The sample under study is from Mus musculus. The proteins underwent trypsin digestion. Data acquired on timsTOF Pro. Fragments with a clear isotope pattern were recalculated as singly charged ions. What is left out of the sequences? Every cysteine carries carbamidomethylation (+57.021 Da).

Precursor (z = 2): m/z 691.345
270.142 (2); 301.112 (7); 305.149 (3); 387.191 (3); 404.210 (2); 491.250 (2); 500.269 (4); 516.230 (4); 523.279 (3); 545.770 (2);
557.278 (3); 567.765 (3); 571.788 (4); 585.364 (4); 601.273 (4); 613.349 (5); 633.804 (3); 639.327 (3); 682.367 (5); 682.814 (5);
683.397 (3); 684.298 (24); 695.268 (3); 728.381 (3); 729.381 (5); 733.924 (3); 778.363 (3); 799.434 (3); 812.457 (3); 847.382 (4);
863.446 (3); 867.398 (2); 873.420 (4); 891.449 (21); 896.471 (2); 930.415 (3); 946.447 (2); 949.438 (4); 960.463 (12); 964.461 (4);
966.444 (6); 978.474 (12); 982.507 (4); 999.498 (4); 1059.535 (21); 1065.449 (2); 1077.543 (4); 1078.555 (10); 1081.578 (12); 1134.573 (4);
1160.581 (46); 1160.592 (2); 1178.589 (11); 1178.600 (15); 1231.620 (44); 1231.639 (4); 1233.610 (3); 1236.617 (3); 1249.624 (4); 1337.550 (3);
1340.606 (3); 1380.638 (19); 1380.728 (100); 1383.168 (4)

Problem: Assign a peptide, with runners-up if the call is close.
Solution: IVADK[hydroxyisobutyryl]DYSVTAN (prob. 0.90)

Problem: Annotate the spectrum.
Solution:
1160.58: b10-H2O+
1231.62: b11-H2O+
891.45: b7+
1059.54: b9-H2O+
978.47: b8+
960.46: b8-H2O+
1178.59: b10+
966.44: y8-NH3+
613.35: b5+
516.23: int ADK[hydroxyisobutyryl]D
873.42: b7-H2O+
500.27: int VADK[hydroxyisobutyryl]
1077.54: b9+
1249.62: b11+
863.45: a7+
305.15: y3+
728.38: b6+
387.19: y4-NH3+
404.21: y4+
491.25: y5+

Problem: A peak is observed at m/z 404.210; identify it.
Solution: The ion y4+ gives the peak at m/z 404.210; it corresponds to the last 4 residues (VTAN), charge 1+.

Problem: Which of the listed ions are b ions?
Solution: b5, b6, b7, b8, b9, b10 and b11.

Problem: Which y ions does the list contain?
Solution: y3, y4 and y5.